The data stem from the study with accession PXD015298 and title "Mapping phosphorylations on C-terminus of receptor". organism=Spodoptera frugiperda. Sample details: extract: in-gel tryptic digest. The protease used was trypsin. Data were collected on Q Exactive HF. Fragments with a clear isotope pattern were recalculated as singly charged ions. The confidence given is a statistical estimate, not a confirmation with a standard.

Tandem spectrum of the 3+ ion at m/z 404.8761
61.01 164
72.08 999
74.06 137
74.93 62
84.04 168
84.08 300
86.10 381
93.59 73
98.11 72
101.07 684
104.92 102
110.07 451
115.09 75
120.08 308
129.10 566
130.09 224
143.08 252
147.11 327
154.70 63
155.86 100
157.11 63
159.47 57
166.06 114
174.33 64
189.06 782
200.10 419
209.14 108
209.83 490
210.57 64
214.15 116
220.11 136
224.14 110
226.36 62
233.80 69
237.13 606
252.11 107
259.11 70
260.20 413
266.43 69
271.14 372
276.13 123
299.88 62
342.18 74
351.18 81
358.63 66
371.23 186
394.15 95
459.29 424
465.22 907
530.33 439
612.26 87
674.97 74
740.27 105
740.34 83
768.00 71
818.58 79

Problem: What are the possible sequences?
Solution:
* VHNNM[Oxidation]AAAQLK (0.99)

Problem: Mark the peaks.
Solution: 147.11 = y1, 74.06 = y1^2, 260.20 = y2, 459.29 = y4, 530.33 = y5, 237.13 = b2, 351.18 = b3, 465.22 = b4, 612.26 = b5, 129.10 = y1-18, 130.09 = y1-17, 371.23 = y3-17, 209.14 = a2, 115.09 = internal AA-28, 143.08 = internal AA, 200.10 = internal AQ, 252.11 = internal HN, 271.14 = internal AAQ, 342.18 = internal AAAQ, 72.08 = V immonium, 84.04 = Q-17 immonium, 84.08 = K-17 immonium, 86.10 = L/I immonium, 101.07 = Q immonium, 110.07 = H immonium

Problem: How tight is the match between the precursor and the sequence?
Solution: Error -1.3 ppm vs. calculated m/z 404.8766.

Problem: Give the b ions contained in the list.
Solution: b2, b3, b4 and b5.

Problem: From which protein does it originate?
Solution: peptidylprolyl isomerase (SFRICE_002866, A0A2H1V5V9), residues 264 to 274 (other genes whose proteins hold it: 1).

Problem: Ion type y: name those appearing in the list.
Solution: y1, y2, y4 and y5.